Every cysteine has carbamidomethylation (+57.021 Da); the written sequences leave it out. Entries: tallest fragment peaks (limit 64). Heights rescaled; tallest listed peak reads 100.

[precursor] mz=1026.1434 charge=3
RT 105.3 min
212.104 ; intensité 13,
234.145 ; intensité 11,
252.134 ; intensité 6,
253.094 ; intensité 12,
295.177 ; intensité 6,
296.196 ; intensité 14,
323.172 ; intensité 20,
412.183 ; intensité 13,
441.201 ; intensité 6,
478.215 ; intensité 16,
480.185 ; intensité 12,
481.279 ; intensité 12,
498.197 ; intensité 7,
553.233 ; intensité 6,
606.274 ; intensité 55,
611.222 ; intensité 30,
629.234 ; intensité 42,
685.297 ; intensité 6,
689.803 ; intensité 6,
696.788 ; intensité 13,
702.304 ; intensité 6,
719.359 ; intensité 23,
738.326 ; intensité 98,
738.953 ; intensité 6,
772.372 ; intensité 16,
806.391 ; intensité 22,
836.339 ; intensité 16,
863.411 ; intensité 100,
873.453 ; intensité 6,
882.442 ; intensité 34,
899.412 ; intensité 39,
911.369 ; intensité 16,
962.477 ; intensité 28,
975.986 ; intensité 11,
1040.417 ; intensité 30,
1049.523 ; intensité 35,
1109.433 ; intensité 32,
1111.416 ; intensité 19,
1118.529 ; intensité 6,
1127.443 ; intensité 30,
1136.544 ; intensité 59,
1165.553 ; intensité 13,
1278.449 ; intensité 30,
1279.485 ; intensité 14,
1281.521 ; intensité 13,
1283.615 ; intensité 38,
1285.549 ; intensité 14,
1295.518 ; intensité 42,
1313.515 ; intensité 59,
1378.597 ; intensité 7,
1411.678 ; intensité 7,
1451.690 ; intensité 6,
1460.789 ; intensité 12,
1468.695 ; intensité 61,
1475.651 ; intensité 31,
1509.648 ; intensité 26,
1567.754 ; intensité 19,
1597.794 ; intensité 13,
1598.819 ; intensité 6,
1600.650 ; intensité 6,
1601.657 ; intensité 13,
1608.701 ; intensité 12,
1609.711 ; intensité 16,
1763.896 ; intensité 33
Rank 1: DHASSMPNAESWPVVGQFSSVGSLGADESK
Conf.: 99%
Mods: none | Formula: C131H198N36O48S | Calculated monoisotopic mass: 3075.3880 Da | Error: +6.6 ppm | Explained intensity: 69% | Protein match: Tyrosyl-DNA phosphodiesterase 1 (TDP1, Q9NUW8) | Position in protein: 381-410 | Observed mass: 3075.408 Da
Annotation: y2 234.15, y4 478.22, y6 606.27, y7 719.36, y8 806.39, y9 863.41, y10 962.48, y11 1049.52, y12 1136.54, y13 1283.62, y14 1411.68, y15 1468.70, y16 1567.75, y18 1763.90, y18^2 882.44, b2 253.09, b5 498.20, b6 629.23, b9 911.37, b10 1040.42, b11 1127.44, b12 1313.52, b14 1509.65, b15 1608.70, y12-H2O 1118.53, b5-H2O 480.19, b6-H2O 611.22, b11-H2O 1109.43, b12-H2O 1295.52, b13-H2O^2 696.79, int. PN 212.10, int. PVV 296.20, int. PNAE 412.18, int. PVVGQ 481.28, int. PNAESW 685.30, b15 M+1 1609.71

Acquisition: Derived from Homo sapiens. Experimental condition: treatment: SP1 motif DNA; method: label-free; digestion: trypsin and LysC. For digestion, trypsin was used. Method used for fragmentation: HCD.